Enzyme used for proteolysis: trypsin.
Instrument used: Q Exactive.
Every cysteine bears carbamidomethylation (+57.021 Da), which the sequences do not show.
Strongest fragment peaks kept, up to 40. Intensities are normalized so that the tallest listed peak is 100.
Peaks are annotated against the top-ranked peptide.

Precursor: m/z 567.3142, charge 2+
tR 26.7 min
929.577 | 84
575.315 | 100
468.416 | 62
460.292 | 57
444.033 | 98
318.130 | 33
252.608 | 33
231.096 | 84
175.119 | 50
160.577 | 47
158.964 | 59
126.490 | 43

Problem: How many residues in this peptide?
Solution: 10 residues.

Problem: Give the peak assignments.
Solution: y1 at 175.119, b2 at 231.096, b3 at 318.130, y4 at 460.292, y5 at 575.315

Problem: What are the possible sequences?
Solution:
1. TESLKDTIAR | 99%

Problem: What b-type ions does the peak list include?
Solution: b2 and b3.

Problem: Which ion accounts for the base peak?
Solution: m/z 575.315 is y5: the last 5 residues (DTIAR), charge 1+.

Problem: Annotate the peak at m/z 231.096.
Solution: Assignment for m/z 231.096: b2, i.e. the first 2 residues (TE), charge 1+.

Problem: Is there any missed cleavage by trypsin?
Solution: 1 in total, after K5.